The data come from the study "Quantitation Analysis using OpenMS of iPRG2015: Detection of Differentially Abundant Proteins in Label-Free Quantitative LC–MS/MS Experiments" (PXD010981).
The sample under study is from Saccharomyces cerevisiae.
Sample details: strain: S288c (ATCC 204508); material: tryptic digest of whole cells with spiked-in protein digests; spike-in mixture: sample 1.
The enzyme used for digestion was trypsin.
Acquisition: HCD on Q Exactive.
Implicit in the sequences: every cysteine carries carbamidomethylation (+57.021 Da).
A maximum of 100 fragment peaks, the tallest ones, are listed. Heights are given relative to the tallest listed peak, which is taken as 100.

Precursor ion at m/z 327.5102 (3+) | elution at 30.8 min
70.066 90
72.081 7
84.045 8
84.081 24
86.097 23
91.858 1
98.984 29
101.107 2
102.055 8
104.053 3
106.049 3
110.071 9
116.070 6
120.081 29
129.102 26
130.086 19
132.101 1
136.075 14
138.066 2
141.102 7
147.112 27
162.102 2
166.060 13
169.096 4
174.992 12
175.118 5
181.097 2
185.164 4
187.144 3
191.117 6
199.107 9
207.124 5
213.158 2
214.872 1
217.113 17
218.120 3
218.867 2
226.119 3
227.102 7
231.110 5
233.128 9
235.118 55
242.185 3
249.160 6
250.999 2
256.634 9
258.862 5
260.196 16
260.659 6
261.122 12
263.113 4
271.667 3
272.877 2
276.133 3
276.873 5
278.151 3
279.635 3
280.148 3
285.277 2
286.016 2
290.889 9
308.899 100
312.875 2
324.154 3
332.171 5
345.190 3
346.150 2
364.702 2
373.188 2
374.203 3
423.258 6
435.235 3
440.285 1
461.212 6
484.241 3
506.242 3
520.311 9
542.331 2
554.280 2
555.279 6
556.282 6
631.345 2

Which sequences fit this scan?
1. PHPEPYLK, 99%

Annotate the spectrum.
P immonium = 70.066, E-H2O immonium = 84.045, K-NH3 immonium = 84.081, L/I immonium = 86.097, K immonium = 101.107, E immonium = 102.055, H immonium = 110.071, y1-H2O = 129.102, y1-NH3 = 130.086, Y immonium = 136.075, y1 = 147.112, a2 = 207.124, b4²⁺ = 231.110, b2 = 235.118, y2-H2O = 242.185, y2 = 260.196, y4²⁺ = 260.659, b5²⁺ = 279.635, internal-PEP = 324.154, b3 = 332.171, y6-H2O²⁺ = 364.702, internal-PYL = 374.203, y3 = 423.258, b4 = 461.212, y4 = 520.311, y5-H2O = 631.345